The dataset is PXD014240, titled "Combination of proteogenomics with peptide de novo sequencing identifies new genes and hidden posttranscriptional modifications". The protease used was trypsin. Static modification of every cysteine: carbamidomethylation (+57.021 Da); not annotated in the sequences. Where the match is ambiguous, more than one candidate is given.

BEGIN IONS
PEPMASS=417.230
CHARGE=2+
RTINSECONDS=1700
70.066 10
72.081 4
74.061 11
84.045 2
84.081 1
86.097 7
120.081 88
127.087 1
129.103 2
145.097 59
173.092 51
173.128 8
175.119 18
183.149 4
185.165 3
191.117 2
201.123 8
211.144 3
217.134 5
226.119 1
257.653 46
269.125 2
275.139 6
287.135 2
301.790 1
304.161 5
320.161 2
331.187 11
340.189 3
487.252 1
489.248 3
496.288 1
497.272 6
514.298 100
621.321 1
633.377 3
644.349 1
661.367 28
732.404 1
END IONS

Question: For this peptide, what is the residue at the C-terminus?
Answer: It is arginine (R).

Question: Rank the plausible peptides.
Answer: TAFPIER
Estimated confidence: secure, 99%

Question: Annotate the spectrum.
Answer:
  175.12 y1
  304.16 y2
  514.30 y4
  257.65 y4++
  661.37 y5
  331.19 y5++
  732.40 y6
  173.09 b2
  320.16 b3
  287.14 y2-NH3
  496.29 y4-H2O
  497.27 y4-NH3
  74.06 a1
  145.10 a2
  183.15 int PI-CO
  211.14 int PI
  340.19 int PIE
  487.25 int FPIE
  70.07 immonium P
  84.05 immonium E-H2O
  86.10 immonium L/I
  120.08 immonium F